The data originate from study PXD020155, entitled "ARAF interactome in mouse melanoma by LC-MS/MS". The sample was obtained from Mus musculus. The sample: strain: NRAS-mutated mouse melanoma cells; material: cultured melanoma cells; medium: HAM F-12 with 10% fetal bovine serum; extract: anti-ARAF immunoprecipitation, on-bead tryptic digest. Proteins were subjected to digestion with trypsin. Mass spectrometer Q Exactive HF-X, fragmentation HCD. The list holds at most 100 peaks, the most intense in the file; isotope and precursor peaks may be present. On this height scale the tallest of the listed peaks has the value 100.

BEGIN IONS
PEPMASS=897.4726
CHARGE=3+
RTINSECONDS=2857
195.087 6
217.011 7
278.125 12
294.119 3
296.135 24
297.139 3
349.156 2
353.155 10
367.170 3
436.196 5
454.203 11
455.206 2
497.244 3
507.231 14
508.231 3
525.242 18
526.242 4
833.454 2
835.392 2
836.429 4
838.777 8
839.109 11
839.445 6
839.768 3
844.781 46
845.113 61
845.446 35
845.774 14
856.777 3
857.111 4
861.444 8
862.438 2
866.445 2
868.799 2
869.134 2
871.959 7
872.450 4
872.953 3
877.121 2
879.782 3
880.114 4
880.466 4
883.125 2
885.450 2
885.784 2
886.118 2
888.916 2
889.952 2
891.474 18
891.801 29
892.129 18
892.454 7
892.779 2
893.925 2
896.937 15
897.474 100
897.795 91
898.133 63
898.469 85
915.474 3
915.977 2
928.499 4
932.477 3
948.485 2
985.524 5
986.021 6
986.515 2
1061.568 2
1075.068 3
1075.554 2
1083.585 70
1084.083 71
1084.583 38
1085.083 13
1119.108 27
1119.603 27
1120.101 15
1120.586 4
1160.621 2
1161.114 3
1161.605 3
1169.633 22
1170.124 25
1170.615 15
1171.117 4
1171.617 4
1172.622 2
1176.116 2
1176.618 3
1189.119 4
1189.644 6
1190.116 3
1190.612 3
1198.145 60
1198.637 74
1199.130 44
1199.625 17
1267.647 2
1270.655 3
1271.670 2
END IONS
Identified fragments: int. HG 195.087 | b3-H2O 278.125 | b3 296.135 | b3 M+1 297.139 | b4 353.155 | int. AHGT 367.170 | b5-H2O 436.196 | b5 454.203 | b5 M+1 455.206 | a6 497.244 | b6-H2O 507.231 | b6-H2O M+1 508.231 | b6 525.242 | b6 M+1 526.242 | b9 835.392 | y17++ 836.429 | y26+++ 844.781 | y26+++ M+1 845.113 | y26+++ M+2 845.446 | y26+++ M+3 845.774 | y8 861.444 | y18++ 871.959 | precursor-H2O+++ 891.474 | precursor+++ 897.474 | b20++ 915.474 | b20++ M+1 915.977 | y19++ 928.499 | y9 932.477 | b10 948.485 | y20++ 985.524 | y20++ M+1 986.021 | y20++ M+2 986.515 | y22-NH3++ 1075.068 | y22++ 1083.585 | y22++ M+1 1084.083 | y22++ M+2 1084.583 | y22++ M+3 1085.083 | y23++ 1119.108 | y23++ M+1 1119.603 | y23++ M+2 1120.101 | y24-H2O++ 1160.621 | y24-NH3++ 1161.114 | y24++ 1169.633 | y25-H2O++ 1189.119 | y25-NH3++ 1189.644 | y25++ 1198.145 | y25++ M+1 1198.637 | y25++ M+2 1199.130 | y25++ M+3 1199.625 | y13 1270.655
Peptide: SAHGTAPVNIAGSRTPAGLAPTNLSSSR (prob. 0.90)
Molecular formula: C112H188N38O39
Calculated mass: 2689.3896 Da
Intensity explained: 66%
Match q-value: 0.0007
Protein: Serine/arginine repetitive matrix protein 2 (Srrm2, Q8BTI8)
Position in protein: 2296-2323
Protein's organism: Mus musculus
Order not shown by the fragments: S1-A2, P7-V8, G12-T15, P16-L19, P21-R28